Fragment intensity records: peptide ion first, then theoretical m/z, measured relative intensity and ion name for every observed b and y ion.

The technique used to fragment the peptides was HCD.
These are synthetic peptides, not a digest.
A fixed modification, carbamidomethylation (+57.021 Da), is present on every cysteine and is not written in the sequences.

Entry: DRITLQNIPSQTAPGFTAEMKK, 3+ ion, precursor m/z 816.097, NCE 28
mz[147.113]=43 y1+
mz[364.208]=10 b6++
mz[421.230]=30 b7++
mz[477.772]=16 b8++
mz[504.763]=35 y9++
mz[540.281]=14 y10++
mz[599.351]=19 b5+
mz[606.328]=12 y5+
mz[654.834]=9 y12++
mz[684.367]=16 b12++
mz[698.350]=13 y13++
mz[707.376]=7 y6+
mz[727.410]=20 b6+
mz[746.877]=44 y14++
mz[803.419]=10 y15++
mz[841.453]=63 b7+
mz[911.466]=12 y8+
mz[954.537]=100 b8+
mz[981.012]=14 y18++
mz[1008.518]=93 y9+
mz[1150.589]=11 b21++
mz[1180.603]=12 y11+
mz[1492.746]=10 y14+

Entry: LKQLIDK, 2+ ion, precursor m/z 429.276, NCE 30
mz[147.113]=35 y1+
mz[242.186]=26 b2+
mz[262.140]=49 y2+
mz[370.245]=21 b3+
mz[372.734]=55 y6++
mz[375.224]=29 y3+
mz[483.329]=12 b4+
mz[488.308]=35 y4+
mz[596.413]=5 b5+
mz[616.366]=100 y5+
mz[711.440]=6 b6+
mz[744.461]=46 y6+

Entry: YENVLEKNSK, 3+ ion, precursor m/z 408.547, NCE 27
mz[147.113]=16 y1+
mz[234.145]=4 y2+
mz[293.113]=14 b2+
mz[303.166]=3 y5++
mz[348.188]=12 y3+
mz[359.708]=14 y6++
mz[407.156]=10 b3+
mz[466.264]=59 y8++
mz[476.283]=16 y4+
mz[506.225]=6 b4+
mz[530.785]=100 y9++
mz[605.325]=35 y5+
mz[718.409]=54 y6+
mz[817.478]=8 y7+

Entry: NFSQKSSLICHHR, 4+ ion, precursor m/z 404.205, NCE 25
mz[175.119]=44 y1+
mz[225.122]=5 y3++
mz[262.119]=9 b2+
mz[305.137]=18 y4++
mz[312.178]=27 y2+
mz[361.679]=60 y5++
mz[418.221]=46 y6++
mz[422.556]=24 y10+++
mz[449.237]=23 y3+
mz[451.567]=100 y11+++
mz[461.737]=51 y7++
mz[500.589]=46 y12+++
mz[505.253]=50 y8++
mz[569.301]=39 y9++
mz[609.267]=37 y4+
mz[722.352]=7 y5+